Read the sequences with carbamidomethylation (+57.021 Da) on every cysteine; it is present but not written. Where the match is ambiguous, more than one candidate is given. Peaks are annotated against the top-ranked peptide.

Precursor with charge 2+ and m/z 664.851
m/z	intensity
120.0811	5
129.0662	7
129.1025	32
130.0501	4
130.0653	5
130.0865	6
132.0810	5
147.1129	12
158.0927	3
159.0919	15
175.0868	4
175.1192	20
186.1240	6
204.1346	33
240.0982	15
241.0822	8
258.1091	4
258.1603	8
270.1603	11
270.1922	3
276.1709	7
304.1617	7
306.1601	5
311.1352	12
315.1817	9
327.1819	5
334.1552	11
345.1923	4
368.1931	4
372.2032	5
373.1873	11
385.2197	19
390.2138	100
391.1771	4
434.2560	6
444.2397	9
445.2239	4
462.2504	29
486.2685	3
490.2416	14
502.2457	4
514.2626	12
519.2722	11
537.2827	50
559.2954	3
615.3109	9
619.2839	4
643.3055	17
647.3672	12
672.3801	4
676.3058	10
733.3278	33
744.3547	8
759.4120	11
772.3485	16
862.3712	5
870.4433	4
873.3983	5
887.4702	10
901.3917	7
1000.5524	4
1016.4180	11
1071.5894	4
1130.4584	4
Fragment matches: 175.1192 (y1); 559.2954 (y4); 672.3801 (y5); 759.4120 (y6); 887.4702 (y7); 444.2397 (y7^2); 1000.5524 (y8); 1071.5894 (y9); 258.1091 (b2); 158.0927 (y1-NH3); 870.4433 (y7-NH3); 240.0982 (b2-H2O); 241.0822 (b2-NH3); 311.1352 (b3-H2O)
Leading candidate: EQALQSLQQQR - 99%
Modifications: none; Chemical formula: C54H93N19O20; Share of listed intensity explained: 15%; Bonds covered: 7 of 10; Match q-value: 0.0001; From protein: Early endosome antigen 1 (Eea1, Q8BL66); Precursor neutral mass: 1327.687 Da
Another precursor seems to contribute: RLDEEEEDNEGGEWER (3+, m/z 664.61): 270.1922 (b2); 304.1617 (y2); 385.2197 (b3); 490.2416 (y3); 514.2626 (b4); 619.2839 (y4); 643.3055 (b5); 676.3058 (y5); 733.3278 (y6); 772.3485 (b6); 862.3712 (y7); 901.3917 (b7); 1016.4180 (b8); 1130.4584 (b9)

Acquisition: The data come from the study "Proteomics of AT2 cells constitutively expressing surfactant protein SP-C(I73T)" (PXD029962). The sample derives from Mus musculus. The sample: strain: C57BL/6J; material: isolated lung alveolar type 2 cells; genotype: Sftpc I73T knock-in with Emc3 deletion in AT2 cells (I73T/CreERT;Emc3 flox/flox). The enzyme used for digestion was trypsin. How were the spectra acquired? On Q Exactive HF, using HCD.